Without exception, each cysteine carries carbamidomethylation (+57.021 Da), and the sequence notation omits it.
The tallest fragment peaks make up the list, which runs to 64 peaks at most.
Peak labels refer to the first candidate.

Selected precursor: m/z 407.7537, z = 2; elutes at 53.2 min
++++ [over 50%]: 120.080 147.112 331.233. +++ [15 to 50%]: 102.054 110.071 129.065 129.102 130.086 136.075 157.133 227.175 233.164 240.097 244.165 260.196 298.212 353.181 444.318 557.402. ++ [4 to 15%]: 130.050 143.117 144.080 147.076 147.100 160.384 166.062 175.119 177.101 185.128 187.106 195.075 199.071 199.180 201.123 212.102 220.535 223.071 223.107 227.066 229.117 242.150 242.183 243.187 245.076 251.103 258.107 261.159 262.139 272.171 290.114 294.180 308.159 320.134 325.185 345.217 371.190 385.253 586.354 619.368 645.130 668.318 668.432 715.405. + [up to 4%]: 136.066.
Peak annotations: 147.112 is y1 +K, 260.196 is y2 +L, 331.233 is y3 +A, 444.318 is y4 +L, 557.402 is y5 +L, 258.107 is b2 +EQ, 371.190 is b3 +L, 129.102 is y1-H2O, 130.086 is y1-NH3, 668.432 is y6-NH3, 240.097 is b2-H2O, 353.181 is b3-H2O, 102.054 is a1, 157.133 is internal LA-CO, 185.128 is internal LA, 199.180 is internal LL-CO, 227.175 is internal LL, 242.150 is internal QL, 298.212 is internal LLA
Best match: EQLLALK (toss-up, 40%); alternatively EQLIALK (toss-up, 40%); alternatively EQLAILK (long shot, 20%)
Observed mass: 813.493 Da

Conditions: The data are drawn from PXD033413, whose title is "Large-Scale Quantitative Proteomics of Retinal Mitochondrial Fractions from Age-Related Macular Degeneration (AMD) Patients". The material is from Homo sapiens. The sample: material: retinal pigment epithelium, organelle-enriched fraction; clinical group: early AMD (Minnesota Grading System stage 2). Enzyme: trypsin. Recorded on Orbitrap Fusion Lumos.